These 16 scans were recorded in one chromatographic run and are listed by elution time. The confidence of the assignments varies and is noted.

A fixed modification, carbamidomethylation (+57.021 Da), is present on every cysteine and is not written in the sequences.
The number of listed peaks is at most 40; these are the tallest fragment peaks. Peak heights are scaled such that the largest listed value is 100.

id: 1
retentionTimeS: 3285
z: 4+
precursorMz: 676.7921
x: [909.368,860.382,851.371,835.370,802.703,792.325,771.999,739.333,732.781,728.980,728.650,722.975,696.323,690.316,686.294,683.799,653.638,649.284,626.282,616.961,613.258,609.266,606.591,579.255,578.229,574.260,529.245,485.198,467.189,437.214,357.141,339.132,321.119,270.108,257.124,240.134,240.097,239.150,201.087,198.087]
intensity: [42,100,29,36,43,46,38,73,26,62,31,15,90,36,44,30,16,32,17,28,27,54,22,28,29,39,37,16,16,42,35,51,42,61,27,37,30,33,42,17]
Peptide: not identified

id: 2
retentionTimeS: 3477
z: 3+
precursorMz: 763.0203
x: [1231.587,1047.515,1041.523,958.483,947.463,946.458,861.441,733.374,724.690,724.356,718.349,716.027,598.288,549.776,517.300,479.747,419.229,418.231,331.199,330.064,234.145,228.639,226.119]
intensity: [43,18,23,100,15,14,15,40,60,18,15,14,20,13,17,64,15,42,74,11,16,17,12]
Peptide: KRTESEASGTTT(ph)PQSEVSPSK 0.65 or KRTESEASGTT(ph)TPQSEVSPSK 0.15 or KRTESEASGT(ph)TTPQSEVSPSK 0.10 or KRTESEAS(ph)GTTTPQSEVSPSK 0.05
Too few site-determining ions to place the modification firmly.
Fragment ions, assuming the first: int. PQ at 226.119; y2 at 234.145; y3 at 331.199; y4 at 418.231; y9++ at 479.747; y5 at 517.300; y7 at 733.374; y8 at 861.441; b9 at 946.458; b9 iso1 at 947.463; y9 at 958.483; y10-H3PO4 at 1041.523; b10 at 1047.515; b12-H3PO4 at 1231.587

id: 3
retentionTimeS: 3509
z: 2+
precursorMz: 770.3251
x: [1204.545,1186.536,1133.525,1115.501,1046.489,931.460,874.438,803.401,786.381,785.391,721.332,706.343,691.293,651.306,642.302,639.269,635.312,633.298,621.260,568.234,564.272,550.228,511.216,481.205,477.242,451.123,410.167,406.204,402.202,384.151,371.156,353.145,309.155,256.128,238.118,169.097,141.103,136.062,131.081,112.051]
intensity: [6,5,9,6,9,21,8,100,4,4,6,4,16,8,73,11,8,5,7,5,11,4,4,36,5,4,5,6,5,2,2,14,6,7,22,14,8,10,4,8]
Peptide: SAPAS(ph)DGAPAASAGSSR 0.95 or S(ph)APASDGAPAASAGSSR 0.05
Too few site-determining ions to place the modification firmly.
Fragment ions, assuming the first: a2 at 131.081; int. AP-CO at 141.103; int. AP at 169.097; b3-H2O at 238.118; b3 at 256.128; b4-H2O at 309.155; y9++ at 402.202; y4 at 406.204; int. PAS(ph)D at 451.123; y5 at 477.242; b6-H3PO4 at 511.216; y6 at 564.272; b7-H3PO4 at 568.234; y7 at 635.312; b8-H3PO4 at 639.269; y15-H3PO4++ at 642.302; y15++ at 691.293; y8 at 706.343; prec-H3PO4++ at 721.332; y9-H2O at 785.391; y9-NH3 at 786.381; y9 at 803.401; y10 at 874.438; y11 at 931.460; y12 at 1046.489; y13-H3PO4 at 1115.501; y14-H3PO4 at 1186.536

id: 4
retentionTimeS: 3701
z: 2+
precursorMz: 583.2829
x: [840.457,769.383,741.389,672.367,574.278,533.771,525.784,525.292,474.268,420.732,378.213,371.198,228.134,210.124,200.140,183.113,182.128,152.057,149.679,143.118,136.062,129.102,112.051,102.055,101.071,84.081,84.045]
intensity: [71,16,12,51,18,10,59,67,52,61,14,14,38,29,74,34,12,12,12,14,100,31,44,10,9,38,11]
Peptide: QVVS(ph)PTPTTR 0.90
Fragment ions: immonium Q-NH3 at 84.045; a1 at 101.071; a2 at 200.140; b2-H2O at 210.124; b2 at 228.134; y7-H3PO4++ at 371.198; y8-H3PO4++ at 420.732; y4 at 474.268; prec-H2O++ at 574.278; y6 at 672.367; y7-H3PO4 at 741.389; y8-H3PO4 at 840.457

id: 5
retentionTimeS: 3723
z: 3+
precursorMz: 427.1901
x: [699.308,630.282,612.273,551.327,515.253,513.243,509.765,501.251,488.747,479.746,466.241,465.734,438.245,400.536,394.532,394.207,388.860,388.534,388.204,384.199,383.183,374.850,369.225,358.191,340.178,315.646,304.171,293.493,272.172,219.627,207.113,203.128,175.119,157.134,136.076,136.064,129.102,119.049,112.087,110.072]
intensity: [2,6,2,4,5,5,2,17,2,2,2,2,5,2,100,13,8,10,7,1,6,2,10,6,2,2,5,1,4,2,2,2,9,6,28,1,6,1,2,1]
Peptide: no peptide assigned

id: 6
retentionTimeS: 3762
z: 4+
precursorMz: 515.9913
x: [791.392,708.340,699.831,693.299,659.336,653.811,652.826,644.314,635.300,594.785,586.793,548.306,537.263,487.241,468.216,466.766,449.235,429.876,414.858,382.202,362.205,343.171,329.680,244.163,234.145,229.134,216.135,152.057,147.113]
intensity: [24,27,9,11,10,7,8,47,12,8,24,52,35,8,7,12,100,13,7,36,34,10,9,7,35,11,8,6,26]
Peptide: no peptide assigned

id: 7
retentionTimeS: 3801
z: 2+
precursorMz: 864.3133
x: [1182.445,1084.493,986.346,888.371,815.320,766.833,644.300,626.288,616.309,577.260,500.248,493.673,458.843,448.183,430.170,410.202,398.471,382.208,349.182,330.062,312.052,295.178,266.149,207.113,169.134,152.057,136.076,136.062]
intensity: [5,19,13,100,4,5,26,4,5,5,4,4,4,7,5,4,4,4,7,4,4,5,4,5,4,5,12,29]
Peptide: YASGS(ph)PVPS(ph)EEDSSR 0.40 or YAS(ph)GSPVPS(ph)EEDSSR 0.10
Too few site-determining ions to place the modification firmly.
Fragment ions, assuming the first: immonium Y at 136.076; a2 at 207.113; y3 at 349.182; b5-H3PO4 at 448.183; y8++ at 493.673; b7-H3PO4 at 644.300; prec-H3PO4++ at 815.320; y8-H3PO4 at 888.371; y8 at 986.346; y10-H3PO4 at 1084.493; y10 at 1182.445

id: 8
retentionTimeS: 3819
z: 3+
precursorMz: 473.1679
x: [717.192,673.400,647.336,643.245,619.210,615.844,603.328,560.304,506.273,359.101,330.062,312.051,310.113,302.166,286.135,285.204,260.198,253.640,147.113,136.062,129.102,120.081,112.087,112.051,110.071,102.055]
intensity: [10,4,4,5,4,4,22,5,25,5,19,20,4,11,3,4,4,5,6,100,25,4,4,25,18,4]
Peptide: none found

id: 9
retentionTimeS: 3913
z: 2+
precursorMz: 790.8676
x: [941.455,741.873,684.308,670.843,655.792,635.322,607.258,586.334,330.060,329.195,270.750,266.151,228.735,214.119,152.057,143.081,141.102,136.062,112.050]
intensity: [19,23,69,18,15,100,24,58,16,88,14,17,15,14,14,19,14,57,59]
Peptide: AAAPPASLKS(ph)PT(ph)PGR 0.70 or AAAPPAS(ph)LKSPT(ph)PGR 0.15
Too few site-determining ions to place the modification firmly.
Fragment ions, assuming the first: b2 at 143.081; b3 at 214.119; int. APP at 266.151; y3 at 329.195; y5 at 607.258; y12-H3PO4++ at 635.322; y13-H3PO4++ at 670.843; y12++ at 684.308; prec-H3PO4++ at 741.873

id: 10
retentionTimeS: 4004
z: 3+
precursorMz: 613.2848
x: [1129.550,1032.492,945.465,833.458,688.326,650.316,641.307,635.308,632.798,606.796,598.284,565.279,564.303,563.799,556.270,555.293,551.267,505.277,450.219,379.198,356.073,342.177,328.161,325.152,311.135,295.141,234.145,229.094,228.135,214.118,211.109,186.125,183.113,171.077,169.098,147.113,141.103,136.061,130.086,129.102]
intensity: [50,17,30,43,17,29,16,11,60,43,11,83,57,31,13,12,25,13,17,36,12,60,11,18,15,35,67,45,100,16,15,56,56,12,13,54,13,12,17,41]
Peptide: LNNVST(ph)PSGSLHTSESK 0.98
Fragment ions: y1-H2O at 129.102; y1-NH3 at 130.086; y1 at 147.113; int. NV-CO at 186.125; b2-NH3 at 211.109; int. NV at 214.118; b2 at 228.135; int. NN at 229.094; y2 at 234.145; b3-NH3 at 325.152; int. NNV at 328.161; b3 at 342.177; y4 at 450.219; y5 at 551.267; y11-H2O++ at 556.270; y11++ at 565.279; y12-H3PO4++ at 606.796; y13-H3PO4++ at 650.316; y6 at 688.326; y9 at 945.465; y10 at 1032.492; y11 at 1129.550

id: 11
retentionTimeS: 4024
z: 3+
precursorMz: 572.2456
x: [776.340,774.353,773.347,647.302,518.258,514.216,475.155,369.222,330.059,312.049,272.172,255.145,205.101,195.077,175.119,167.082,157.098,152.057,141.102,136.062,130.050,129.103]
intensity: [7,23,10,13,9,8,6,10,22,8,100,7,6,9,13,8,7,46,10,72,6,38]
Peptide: unknown

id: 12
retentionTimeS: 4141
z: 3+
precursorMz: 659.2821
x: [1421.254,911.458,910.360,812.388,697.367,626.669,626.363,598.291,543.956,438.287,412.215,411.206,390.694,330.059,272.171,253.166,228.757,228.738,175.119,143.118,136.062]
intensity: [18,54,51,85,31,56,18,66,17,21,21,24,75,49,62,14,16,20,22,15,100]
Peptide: IRPAS(ph)SM(ox)GAVDVES(ph)QPR 0.45 or IRPASS(ph)M(ox)GAVDVES(ph)QPR 0.45
Too few site-determining ions to place the modification firmly.
Fragment ions, assuming the first: y1 at 175.119; b2-NH3 at 253.166; y2 at 272.171; b4 at 438.287; y5-H3PO4 at 598.291; y6-H3PO4 at 697.367; y7-H3PO4 at 812.388; y7 at 910.360; y8-H3PO4 at 911.458

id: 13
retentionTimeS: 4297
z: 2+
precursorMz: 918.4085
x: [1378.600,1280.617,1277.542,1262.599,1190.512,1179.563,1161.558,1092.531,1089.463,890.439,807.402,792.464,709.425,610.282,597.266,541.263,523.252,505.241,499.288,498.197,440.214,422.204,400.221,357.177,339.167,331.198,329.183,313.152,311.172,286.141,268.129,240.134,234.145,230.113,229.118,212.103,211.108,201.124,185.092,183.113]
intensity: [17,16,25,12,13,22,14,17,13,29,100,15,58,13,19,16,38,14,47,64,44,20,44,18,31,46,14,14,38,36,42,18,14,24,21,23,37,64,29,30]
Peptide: EVGATTSTTT(ph)PIVS(ph)PSK 0.95
Fragment ions: int. PS at 185.092; a2 at 201.124; b2-H2O at 211.108; int. GAT-H2O at 212.103; b2 at 229.118; int. GAT at 230.113; y2 at 234.145; b3-H2O at 268.129; b3 at 286.141; a4 at 329.183; y3 at 331.198; b4-H2O at 339.167; b4 at 357.177; y4-H3PO4 at 400.221; b5-H2O at 440.214; y4 at 498.197; y5-H3PO4 at 499.288; b6-H2O at 541.263; y5 at 597.266; y7-H3PO4 at 709.425; y7 at 807.402; y8-H3PO4 at 890.439; y9 at 1089.463; y10-H3PO4 at 1092.531; y11-H3PO4 at 1179.563; y10 at 1190.512; y11 at 1277.542; y12-H3PO4 at 1280.617; y12 at 1378.600

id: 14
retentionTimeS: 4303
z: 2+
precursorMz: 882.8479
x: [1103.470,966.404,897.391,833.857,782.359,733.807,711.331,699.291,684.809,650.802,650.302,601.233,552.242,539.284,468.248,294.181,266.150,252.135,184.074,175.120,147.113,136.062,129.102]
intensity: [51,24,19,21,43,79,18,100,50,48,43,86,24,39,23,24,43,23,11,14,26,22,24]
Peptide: ISS(ph)PVHS(ph)DAGDASSFK 0.95
Fragment ions: y1-H2O at 129.102; y1 at 147.113; y2 at 294.181; y4 at 468.248; y5 at 539.284; y11-H3PO4++ at 552.242; y11++ at 601.233; y13-H3PO4++ at 650.302; y13-H3PO4++ iso1 at 650.802; y13++ at 699.291; y7 at 711.331; y14-H3PO4++ at 733.807; y8 at 782.359; prec-H3PO4++ at 833.857; y9 at 897.391; y11-H3PO4 at 1103.470

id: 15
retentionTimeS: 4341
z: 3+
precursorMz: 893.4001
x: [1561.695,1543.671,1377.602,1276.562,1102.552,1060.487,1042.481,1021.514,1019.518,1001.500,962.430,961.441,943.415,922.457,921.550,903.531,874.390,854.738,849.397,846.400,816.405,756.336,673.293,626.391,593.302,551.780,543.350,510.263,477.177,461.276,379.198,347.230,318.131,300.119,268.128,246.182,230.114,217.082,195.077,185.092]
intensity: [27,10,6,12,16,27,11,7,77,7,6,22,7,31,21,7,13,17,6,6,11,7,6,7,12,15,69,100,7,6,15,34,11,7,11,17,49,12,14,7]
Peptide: TQQSDKDASVSETTT(ph)PPTT(ph)PVTVK 0.90
Fragment ions: int. SE at 217.082; b2 at 230.114; y2 at 246.182; int. SET-H2O at 300.119; int. SET at 318.131; y3 at 347.230; y9-H3PO4++ at 461.276; int. TT(ph)PP at 477.177; y9++ at 510.263; y5 at 543.350; y10-H3PO4++ at 551.780; y6-H3PO4 at 626.391; int. PPTT(ph)PV at 673.293; a8 at 846.400; b8 at 874.390; y9-H3PO4 at 921.550; y8 at 922.457; b9-H2O at 943.415; y9-H2O at 1001.500; y9 at 1019.518; b10-H2O at 1042.481; b10 at 1060.487; y10-H3PO4 at 1102.552; b12 at 1276.562; b13 at 1377.602; b15-H3PO4 at 1561.695

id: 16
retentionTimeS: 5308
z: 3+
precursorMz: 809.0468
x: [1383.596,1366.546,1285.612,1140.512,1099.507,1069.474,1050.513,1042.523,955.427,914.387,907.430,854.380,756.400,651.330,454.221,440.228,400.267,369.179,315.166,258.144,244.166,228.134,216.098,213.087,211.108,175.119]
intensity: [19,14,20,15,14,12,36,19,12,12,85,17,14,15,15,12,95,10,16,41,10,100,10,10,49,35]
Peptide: none found

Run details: Material from Caenorhabditis elegans was analysed. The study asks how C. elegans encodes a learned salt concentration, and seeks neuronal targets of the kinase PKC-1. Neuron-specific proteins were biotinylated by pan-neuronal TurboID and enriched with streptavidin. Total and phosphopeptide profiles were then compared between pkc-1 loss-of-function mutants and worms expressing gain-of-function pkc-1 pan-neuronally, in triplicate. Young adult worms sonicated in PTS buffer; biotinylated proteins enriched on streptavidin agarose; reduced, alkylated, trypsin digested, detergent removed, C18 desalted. The sample: material: whole animals, neuronal proteins labelled by TurboID; genotype: pkc-1(nj3) loss of function; pan-neuronal TurboID; time: young adult; extract: streptavidin-enriched proteins, phosphopeptides. Digested with trypsin. Instrument: Q Exactive HF (fragmentation by HCD).